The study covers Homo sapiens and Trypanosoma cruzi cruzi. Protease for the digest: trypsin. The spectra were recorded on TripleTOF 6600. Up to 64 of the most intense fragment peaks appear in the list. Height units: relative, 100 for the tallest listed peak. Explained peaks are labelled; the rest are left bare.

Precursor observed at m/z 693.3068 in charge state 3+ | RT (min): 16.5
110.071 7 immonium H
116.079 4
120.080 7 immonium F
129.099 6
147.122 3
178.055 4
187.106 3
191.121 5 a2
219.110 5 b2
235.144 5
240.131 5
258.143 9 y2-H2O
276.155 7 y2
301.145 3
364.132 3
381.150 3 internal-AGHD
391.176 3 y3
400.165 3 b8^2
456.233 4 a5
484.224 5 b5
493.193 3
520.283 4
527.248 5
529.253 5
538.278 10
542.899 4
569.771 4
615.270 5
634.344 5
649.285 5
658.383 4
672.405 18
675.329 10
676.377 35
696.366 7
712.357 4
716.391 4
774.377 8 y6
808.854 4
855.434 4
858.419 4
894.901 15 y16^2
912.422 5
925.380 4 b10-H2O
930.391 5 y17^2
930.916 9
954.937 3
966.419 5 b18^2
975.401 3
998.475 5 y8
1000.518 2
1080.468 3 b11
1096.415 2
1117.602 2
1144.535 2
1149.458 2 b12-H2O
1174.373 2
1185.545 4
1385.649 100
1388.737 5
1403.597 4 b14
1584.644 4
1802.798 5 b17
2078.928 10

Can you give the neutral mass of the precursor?
2076.899 Da = 3 × (m/z − 1.00728).

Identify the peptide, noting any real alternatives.
FAAGHDAEGSHSHVHFDEK
Conf.: 0.99

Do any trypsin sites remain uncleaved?
No.

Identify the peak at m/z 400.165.
m/z 400.165, ion b8^2, the first 8 residues (FAAGHDAE), charge 2+.

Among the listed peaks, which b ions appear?
b2, b5, b8, b11, b14, b17 and b18.